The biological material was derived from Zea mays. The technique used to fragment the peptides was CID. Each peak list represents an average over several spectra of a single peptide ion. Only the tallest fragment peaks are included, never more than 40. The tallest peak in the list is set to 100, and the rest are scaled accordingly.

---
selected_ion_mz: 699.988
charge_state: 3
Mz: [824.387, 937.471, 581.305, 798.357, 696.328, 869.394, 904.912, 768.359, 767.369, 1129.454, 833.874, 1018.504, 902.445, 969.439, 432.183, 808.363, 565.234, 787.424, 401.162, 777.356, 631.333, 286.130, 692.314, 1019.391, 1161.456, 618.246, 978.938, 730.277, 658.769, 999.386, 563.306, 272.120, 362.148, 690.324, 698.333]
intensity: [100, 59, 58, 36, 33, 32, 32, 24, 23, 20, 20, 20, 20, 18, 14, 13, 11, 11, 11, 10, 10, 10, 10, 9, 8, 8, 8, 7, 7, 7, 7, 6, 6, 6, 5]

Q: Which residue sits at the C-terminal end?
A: Arginine (R).

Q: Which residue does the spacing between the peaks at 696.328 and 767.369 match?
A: The gap amounts to 71.041; the matching residue is alanine (A) at residue mass 71.037.

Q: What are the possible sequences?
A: AAM(+15.99)AAADVDDDVLGADPTAHR
Certainty: secure

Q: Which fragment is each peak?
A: 581.305 = y5 | 696.328 = y6 | 767.369 = y7 | 824.387 = y8 | 937.471 = y9 | 798.357 = y15^2 | 833.874 = y16^2 | 869.394 = y17^2 | 904.912 = y18^2 | 432.183 = b5 | 618.246 = b7 | 1161.456 = b12 | 286.130 = internal ADV | 401.162 = internal ADVD